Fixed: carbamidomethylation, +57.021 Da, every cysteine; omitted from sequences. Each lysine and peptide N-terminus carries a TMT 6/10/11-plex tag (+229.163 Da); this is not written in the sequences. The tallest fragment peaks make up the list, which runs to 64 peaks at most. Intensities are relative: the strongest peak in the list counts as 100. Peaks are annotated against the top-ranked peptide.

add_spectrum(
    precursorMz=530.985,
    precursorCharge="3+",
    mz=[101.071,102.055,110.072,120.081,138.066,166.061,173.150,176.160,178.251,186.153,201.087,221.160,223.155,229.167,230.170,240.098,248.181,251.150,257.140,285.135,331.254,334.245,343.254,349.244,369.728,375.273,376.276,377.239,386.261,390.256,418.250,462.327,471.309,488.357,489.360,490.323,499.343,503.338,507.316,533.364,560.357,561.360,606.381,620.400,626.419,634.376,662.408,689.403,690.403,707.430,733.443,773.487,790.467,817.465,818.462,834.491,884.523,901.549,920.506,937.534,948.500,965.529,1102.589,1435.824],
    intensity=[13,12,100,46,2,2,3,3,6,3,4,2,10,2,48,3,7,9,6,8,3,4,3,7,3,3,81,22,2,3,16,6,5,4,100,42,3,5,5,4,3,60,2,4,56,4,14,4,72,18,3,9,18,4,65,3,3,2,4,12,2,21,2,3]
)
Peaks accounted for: 101.071 = imm(Q), 102.055 = imm(E), 110.072 = imm(H), 120.081 = imm(F), 201.087 = int(AE), 223.155 = int(HL-CO), 230.170 = intact tag, 251.150 = int(HL), 257.140 = int(FH-CO), 285.135 = int(FH), 349.244 = a1, 376.276 = y1, 377.239 = b1, 462.327 = a2, 489.360 = y2, 490.323 = b2, 533.364 = a3, 561.360 = b3, 626.419 = y3, 662.408 = a4, 690.403 = b4, 773.487 = y4, 790.467 = a5, 818.462 = b5, 884.523 = y5-NH3, 901.549 = y5, 937.534 = a6, 948.500 = b6-NH3, 965.529 = b6, 1102.589 = b7
Proposed sequence: FLAEQFHLK - very strong
Mods: only the fixed ones
Theoretical neutral mass: 1589.9335 Da
Bonds covered: 8 of 8
Protein: TBC1 domain family member 1 (TBC1D1, Q86TI0)
Residues: 812-820
Species: Homo sapiens
Order not fixed by the main ion series: none

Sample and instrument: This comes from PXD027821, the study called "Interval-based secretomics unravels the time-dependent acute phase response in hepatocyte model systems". The biological source of the sample is Homo sapiens. Conditions of this sample: material: secretome (cell culture supernatant). Peptides were produced with trypsin as the protease. Acquired on Q Exactive.